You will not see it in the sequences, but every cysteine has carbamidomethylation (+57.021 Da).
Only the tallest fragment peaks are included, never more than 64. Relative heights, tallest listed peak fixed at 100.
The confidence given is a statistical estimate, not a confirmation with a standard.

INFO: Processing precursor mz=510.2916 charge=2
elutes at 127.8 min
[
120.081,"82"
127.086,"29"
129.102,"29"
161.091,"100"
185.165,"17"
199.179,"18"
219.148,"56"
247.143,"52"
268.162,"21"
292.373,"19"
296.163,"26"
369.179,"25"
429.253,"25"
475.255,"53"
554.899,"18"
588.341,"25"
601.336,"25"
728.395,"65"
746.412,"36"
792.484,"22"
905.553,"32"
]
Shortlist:
1. FVIDIASLAA (tentative, 50%)
2. FVIDLASLAA (tentative, 50%)
The sequence fits with Ile and with Leu.
Neutral mass: 1018.569 Da
Labelled peaks, taking the likeliest candidate: 120.08 [immonium F] | 161.09 [y2] | 219.15 [a2] | 247.14 [b2] | 475.26 [b4] | 588.34 [b5] | 728.40 [b7-H2O] | 746.41 [b7]

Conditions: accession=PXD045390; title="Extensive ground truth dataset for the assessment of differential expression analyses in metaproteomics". Digestion of the proteins employed trypsin. Setup: Orbitrap Exploris 480, HCD.